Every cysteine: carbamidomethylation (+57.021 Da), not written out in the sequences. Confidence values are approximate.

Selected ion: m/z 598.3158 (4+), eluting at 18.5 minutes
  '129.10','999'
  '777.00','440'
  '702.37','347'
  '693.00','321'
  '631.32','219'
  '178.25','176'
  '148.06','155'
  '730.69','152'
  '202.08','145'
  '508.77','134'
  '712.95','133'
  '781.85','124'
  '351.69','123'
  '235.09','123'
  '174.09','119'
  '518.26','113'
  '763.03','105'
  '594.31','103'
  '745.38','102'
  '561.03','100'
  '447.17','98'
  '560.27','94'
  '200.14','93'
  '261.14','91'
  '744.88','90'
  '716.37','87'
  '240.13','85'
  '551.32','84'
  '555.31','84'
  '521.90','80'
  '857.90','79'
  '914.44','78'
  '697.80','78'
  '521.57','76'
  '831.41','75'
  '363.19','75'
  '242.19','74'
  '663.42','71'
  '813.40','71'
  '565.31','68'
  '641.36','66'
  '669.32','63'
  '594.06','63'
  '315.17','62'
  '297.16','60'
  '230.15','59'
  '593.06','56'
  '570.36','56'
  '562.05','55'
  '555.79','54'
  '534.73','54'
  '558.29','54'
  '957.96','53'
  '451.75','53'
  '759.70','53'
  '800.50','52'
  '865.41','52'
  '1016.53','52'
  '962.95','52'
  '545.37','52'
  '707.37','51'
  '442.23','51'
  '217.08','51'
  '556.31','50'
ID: TGKKIGSTENISNTKEPSEKLE (90%)
Theoretical neutral mass: 2389.2336 Da; Mass error: +0.2 ppm; Matched intensity: 30%; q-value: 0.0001; Source protein: E3 ubiquitin-protein ligase RBBP6 (RBBP6, Q7Z6E9); Species: Homo sapiens; Neutral mass: 2389.234 Da; Order not fixed by the main ion series: T1-E9, S12-T14, P17-K20
Fragment annotation:
y1	148.06
y2	261.14
internal NIS-H2O	297.16
internal NIS	315.17
y6++	351.69
internal KEPS	442.23
b9++	451.75
b10++	508.77
internal PSEKL	555.31
b11-H2O++	556.31
b11++	565.31
p-NH3++++	594.06
p-NH3++++ isotope	594.31
y11++	631.32
y6	702.37
b14-H2O++	707.37
b14++	716.37
y13++	744.88
y13++ isotope	745.38
y7-H2O	813.40
y7	831.41
b10	1016.53

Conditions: In terms of species, the sample is from Homo sapiens. Conditions of this sample: material: cell lysate affinity pull-down; extract: anti-HA pull-down. For digestion, Glu-C was used. Mass spectrometer Orbitrap Fusion Lumos, fragmentation HCD.